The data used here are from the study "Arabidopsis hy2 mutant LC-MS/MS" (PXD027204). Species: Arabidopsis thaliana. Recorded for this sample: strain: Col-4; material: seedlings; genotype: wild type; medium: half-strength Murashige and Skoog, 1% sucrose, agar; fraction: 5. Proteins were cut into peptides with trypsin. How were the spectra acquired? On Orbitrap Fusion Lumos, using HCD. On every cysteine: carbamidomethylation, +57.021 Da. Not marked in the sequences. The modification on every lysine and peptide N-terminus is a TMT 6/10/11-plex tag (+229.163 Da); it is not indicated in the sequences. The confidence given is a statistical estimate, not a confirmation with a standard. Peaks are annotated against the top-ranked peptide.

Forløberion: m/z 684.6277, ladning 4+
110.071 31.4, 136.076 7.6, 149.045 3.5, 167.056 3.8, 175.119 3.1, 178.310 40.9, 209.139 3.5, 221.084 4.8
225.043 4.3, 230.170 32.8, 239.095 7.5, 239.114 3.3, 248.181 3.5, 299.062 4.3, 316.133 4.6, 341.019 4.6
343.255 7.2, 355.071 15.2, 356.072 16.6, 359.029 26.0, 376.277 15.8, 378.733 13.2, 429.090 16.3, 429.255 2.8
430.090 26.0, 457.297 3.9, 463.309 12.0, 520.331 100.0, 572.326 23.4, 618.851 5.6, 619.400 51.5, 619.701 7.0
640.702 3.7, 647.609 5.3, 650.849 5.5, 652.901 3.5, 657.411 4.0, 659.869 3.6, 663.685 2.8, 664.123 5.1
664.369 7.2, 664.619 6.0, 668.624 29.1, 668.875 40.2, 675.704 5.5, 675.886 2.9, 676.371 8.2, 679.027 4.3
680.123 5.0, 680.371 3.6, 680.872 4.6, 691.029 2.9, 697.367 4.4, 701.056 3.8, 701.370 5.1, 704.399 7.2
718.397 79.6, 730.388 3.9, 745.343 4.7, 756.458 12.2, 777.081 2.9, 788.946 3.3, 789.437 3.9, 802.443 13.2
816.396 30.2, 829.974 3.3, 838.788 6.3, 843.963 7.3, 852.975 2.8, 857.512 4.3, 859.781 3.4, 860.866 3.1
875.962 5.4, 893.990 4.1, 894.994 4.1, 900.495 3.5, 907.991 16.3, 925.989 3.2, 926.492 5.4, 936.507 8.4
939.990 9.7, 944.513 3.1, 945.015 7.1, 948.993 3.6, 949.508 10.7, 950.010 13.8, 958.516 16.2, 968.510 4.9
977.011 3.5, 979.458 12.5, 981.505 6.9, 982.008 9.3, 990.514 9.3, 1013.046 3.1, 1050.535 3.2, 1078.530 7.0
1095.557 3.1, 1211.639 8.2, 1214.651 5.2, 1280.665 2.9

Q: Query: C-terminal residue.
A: K, that is, lysine.

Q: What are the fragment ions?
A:
110.071 → imm(H)
136.076 → imm(Y)
230.170 → cleaved tag
239.114 → int TH
316.133 → int PAM[Oxidation]
343.255 → b1+
376.277 → y1+
378.733 → y5++
429.255 → y6++
457.297 → b2+
463.309 → y2+
520.331 → y3+
572.326 → b3+
618.851 → y10-CH4SO++
619.400 → y4+
640.702 → y13+++
650.849 → y10++
668.624 → prec-CH4SO++++
668.875 → prec-CH4SO++++ 13C
680.123 → prec-H2O++++
680.371 → prec-NH3++++
701.370 → b4+
718.397 → b8++
756.458 → y5+
802.443 → b10++
816.396 → b5+
857.512 → y6+
875.962 → b11++
939.990 → b12++
979.458 → b6+
981.505 → b13-H2O++
982.008 → b13-NH3++
990.514 → b13++
1050.535 → b14-NH3++
1078.530 → b7+

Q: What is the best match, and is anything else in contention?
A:
- LNDEDYVKPAM[Oxidation]QTHVGSK, 0.90

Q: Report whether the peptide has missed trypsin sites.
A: No site was missed.

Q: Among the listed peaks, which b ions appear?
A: b1, b2, b3, b4, b5, b6, b7, b8, b10, b11, b12 and b13.